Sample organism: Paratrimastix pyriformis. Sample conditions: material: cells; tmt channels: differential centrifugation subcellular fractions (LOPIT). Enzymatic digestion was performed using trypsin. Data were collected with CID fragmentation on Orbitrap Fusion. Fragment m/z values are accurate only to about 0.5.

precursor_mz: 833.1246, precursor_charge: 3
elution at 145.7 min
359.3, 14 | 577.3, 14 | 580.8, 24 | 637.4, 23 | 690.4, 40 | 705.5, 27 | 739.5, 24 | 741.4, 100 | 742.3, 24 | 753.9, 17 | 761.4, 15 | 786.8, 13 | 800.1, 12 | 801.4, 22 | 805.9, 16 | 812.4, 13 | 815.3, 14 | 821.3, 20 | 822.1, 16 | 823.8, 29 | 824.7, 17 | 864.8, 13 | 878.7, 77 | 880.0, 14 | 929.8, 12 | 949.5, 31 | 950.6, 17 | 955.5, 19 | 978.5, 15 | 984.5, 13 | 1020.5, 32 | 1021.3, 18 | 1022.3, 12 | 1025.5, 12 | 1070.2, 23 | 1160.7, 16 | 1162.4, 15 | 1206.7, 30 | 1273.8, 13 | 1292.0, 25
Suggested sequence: [TMT6plex]-AYLIQC[Carbamidomethyl]ISLWAAHPAVDAIR - 0.99
Theoretical neutral mass: 2496.3514 Da; Measured neutral mass: 2496.352 Da; Order taken from the database: A1-L3, Q5-C6, I7-L9, A12-H13, P14-D17, A18-I19
Matched peaks:
* 359.3 = y3
* 577.3 = b3
* 690.4 = b4
* 739.5 = b10++
* 741.4 = y7
* 742.3 = y7 isotope
* 801.4 = b5-NH3 or b12-H2O++
* 878.7 = y8 or b13++
* 949.5 = y9
* 950.6 = y9 isotope
* 978.5 = b6
* 1020.5 = y10
* 1021.3 = y10 isotope
* 1070.2 = b17++
* 1160.7 = b8-H2O
* 1162.4 = b19++
* 1206.7 = y11
* 1273.8 = b9-H2O